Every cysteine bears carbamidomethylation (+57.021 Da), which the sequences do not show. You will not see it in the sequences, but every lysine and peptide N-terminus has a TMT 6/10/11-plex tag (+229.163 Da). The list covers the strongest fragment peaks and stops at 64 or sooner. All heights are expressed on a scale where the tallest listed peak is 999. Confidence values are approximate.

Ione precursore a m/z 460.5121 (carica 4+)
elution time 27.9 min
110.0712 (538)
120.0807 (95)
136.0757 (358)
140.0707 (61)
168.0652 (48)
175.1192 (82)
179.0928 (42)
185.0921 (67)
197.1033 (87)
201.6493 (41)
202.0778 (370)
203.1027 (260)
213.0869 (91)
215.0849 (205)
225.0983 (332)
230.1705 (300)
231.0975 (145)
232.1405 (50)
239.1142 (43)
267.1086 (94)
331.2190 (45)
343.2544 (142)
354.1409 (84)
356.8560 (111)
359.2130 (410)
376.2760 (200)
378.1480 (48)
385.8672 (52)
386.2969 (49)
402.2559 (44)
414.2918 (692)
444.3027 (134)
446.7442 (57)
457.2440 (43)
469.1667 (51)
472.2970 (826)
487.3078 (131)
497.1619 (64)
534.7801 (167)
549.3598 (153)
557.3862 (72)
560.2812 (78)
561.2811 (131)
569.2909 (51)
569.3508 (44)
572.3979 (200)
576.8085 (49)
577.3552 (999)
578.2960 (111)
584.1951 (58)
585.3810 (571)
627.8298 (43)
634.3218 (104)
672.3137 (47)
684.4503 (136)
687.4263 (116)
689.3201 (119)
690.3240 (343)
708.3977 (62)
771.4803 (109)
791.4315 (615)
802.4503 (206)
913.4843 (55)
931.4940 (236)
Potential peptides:
#1 ELIVSHEDDLT(-18.01)K - 0.85
#2 anything else - 0.15
Mods: dehydration on T11; Formula: C76[13C]8H137N17[15N]2O26; Precursor error: +0.1 ppm; Bonds covered: 10 of 11; Order not fixed by the main ion series: L10-T11
Labelled peaks:
ion	m/z
b(2)	472.30
b(3)	585.38
H immonium	110.07
b(1)	359.21
internal-SH	225.10
cleaved tag	230.17
y(6)	931.49
y(5)	802.45
y(3)	572.40
y(1)	376.28
y(7)^2	534.78
b(4)	684.45
a(2)	444.30
y(4)	687.43
y(7)^3	356.86
y(8)^2	578.30
b(5)	771.48
b(9)^2	634.32
internal-HE	267.11
internal-SH-CO	197.10
internal-SHE	354.14
a(3)	557.39
internal-HEDD	497.16
y(6)-H2O	913.48
y(8)^3	385.87
y(8)-H2O^2	569.29
internal-SHED	469.17
b(8)^2	576.81
a(1)	331.22
internal-HE-CO	239.11
y(9)^2	627.83
y(6)-H2O^2	457.24

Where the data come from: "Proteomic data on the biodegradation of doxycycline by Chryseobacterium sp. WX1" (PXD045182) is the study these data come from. This one is from Chryseobacterium sp. P567. Sample details: strain: WX1; material: cells; time: 24 h; medium: doxycycline degradation medium. Proteins were subjected to digestion with trypsin. Acquisition: HCD on Orbitrap Exploris 480.